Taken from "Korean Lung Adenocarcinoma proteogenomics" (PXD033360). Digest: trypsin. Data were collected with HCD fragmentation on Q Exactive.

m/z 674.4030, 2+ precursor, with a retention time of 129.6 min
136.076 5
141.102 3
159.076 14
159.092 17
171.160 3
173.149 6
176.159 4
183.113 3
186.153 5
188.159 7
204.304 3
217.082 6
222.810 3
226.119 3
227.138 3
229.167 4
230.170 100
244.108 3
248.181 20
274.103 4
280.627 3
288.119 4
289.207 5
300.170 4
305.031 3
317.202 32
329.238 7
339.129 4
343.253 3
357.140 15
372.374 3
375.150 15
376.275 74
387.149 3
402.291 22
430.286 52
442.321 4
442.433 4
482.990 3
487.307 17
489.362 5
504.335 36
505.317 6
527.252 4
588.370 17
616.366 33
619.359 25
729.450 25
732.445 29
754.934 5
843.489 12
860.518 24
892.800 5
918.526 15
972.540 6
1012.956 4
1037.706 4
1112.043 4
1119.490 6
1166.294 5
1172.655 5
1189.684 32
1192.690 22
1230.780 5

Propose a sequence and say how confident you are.
* [+229.1629]-SLWINEK[+229.1629]: 0.99

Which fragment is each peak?
* 159.092 = immonium W
* 230.170 = intact tag
* 289.207 = a1
* 300.170 = internal LW
* 317.202 = b1
* 376.275 = y1
* 402.291 = a2
* 430.286 = b2
* 487.307 = y2-H2O
* 505.317 = y2
* 588.370 = a3
* 616.366 = b3
* 619.359 = y3
* 729.450 = b4
* 732.445 = y4
* 843.489 = b5
* 918.526 = y5
* 972.540 = b6

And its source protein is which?
Spectrin beta chain, non-erythrocytic 1 (SPTBN1, Q01082), residues 1288 to 1294.

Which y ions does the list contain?
y1, y2, y3, y4 and y5.

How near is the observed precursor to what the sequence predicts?
theoretical_mz=674.4055; error=-3.7 ppm.

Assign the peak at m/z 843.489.
m/z 843.489, ion b5, the first 5 residues (SLWIN), charge 1+.